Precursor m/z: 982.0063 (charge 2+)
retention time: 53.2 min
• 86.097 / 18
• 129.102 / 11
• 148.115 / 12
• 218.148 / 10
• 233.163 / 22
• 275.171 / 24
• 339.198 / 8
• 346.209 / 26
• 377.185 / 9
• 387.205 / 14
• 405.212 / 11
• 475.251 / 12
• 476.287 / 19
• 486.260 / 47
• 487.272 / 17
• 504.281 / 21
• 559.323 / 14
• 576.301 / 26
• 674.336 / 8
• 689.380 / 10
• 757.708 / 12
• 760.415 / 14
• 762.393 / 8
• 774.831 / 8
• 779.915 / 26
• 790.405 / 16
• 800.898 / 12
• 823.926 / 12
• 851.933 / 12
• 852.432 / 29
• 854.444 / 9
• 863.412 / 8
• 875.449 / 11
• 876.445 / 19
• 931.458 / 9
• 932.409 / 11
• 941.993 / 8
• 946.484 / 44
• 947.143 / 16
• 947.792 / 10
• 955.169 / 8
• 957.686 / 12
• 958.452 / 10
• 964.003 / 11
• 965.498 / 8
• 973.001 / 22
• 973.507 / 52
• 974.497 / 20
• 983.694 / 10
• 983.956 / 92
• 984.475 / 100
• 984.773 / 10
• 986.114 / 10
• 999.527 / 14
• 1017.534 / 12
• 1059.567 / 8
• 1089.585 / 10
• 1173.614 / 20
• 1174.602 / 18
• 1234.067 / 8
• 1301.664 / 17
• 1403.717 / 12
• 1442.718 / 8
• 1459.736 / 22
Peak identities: 218.148: y2 +AK, 275.171: y3 +G, 346.209: y4 +A, 475.251: y5 +E, 576.301: y6 +T, 689.380: y7 +L, 760.415: y8 +A, 875.449: y9 +D, 946.484: y10 +A, 1059.567: y11 +I, 1173.614: y12 +N, 1301.664: y13 +Q, 1459.736: y15 +GT, 779.915: y16^2 +V, 851.933: y18^2 +GS, 405.212: b4, 504.281: b5 +V, 790.405: b8 +GTQ, 1017.534: b10 +NI, 129.102: y1-H2O, 1442.718: y15-NH3, 387.205: b4-H2O, 999.527: b10-H2O, 233.163: a2, 476.287: a5, 973.001: precursor-H2O^2, 973.507: precursor-NH3^2, 86.097: imm. L/I
Candidate: LFGSVGTQNIADALTEAGAK
Certainty: 99%
Not ruled out: none found
Modifications: none | Molecular formula: C85H139N23O30 | Error: -4.0 ppm | Protein: Large ribosomal subunit protein bL9 (rplI, G4T061) | Location: 89-108 | Taxon: Methylotuvimicrobium alcaliphilum | Observed mass: 1961.998 Da

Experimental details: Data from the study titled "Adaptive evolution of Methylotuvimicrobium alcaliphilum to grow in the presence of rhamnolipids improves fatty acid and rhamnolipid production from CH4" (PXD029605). Species sampled: Methylotuvimicrobium alcaliphilum 20Z. Experimental condition: material: cells; medium: Pi medium with methane. Protein cleavage by trypsin. Measured on 6550 iFunnel Q-TOF LC/MS.